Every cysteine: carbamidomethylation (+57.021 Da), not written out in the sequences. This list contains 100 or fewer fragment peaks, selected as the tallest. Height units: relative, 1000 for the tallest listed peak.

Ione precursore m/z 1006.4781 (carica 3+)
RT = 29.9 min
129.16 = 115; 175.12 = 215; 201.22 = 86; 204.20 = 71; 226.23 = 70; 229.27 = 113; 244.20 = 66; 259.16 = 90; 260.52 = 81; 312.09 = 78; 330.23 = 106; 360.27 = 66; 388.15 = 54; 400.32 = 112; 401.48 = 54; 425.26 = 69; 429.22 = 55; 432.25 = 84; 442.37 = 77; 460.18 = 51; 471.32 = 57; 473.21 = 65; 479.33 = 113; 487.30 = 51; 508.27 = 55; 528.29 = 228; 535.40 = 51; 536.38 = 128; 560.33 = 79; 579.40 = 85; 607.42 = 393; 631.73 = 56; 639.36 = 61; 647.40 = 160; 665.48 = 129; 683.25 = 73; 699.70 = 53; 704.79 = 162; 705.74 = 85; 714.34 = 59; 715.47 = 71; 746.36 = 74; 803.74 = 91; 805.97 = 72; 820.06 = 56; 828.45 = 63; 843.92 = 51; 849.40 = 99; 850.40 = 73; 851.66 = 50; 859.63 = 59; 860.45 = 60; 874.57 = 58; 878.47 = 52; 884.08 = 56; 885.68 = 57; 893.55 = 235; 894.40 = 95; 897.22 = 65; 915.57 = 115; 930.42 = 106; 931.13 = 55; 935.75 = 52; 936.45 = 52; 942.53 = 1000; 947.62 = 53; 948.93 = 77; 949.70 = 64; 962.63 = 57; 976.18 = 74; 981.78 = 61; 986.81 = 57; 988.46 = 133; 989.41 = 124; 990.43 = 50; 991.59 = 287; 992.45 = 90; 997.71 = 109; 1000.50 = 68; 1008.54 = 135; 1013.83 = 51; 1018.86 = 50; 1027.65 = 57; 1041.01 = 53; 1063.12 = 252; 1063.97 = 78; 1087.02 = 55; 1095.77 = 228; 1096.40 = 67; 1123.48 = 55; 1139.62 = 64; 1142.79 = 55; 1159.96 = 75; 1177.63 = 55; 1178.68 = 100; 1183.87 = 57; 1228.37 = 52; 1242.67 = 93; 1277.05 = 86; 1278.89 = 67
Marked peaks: 942.53 b26-H2O^3 | 991.59 y10-NH3 | 1063.12 b18^2 | 893.55 y9 | 1095.77 y20^2 | 175.12 y1 | 704.79 y13^2 or b12^2 | 1008.54 y10 | 229.27 b2 | 330.23 b3 | 894.40 y9 isotope | 992.45 y10-NH3 isotope | 259.16 y2-NH3 | 201.22 a2 | 1139.62 b10 | 828.45 b7 | 1123.48 y11 | 429.22 b4 | 535.40 y5
Proposed peptide: VETVNREPLTMHSDREDDTASVSTATR
Estimated confidence: 0.99
PTMs: none
Precursor mass error: -1.0 ppm
Protein: Kin of IRRE-like protein 1 (KIRREL1, Q96J84)
Protein's organism: Homo sapiens

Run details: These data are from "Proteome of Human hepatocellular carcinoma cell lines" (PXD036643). The origin of the sample is Homo sapiens. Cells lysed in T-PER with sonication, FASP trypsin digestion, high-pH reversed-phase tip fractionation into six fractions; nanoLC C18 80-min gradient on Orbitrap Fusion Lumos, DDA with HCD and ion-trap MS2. Sample conditions: run type: fraction series; strain: HCCLM3; material: cultured cells; health: hepatocellular carcinoma; medium: DMEM with 10% fetal bovine serum; extract: whole-cell lysate tryptic peptides, high-pH reversed-phase fractionated; fraction: 3. Protease for the digest: trypsin. The technique used to fragment the peptides was HCD. The fragment scans are low resolution (about ±0.5 m/z).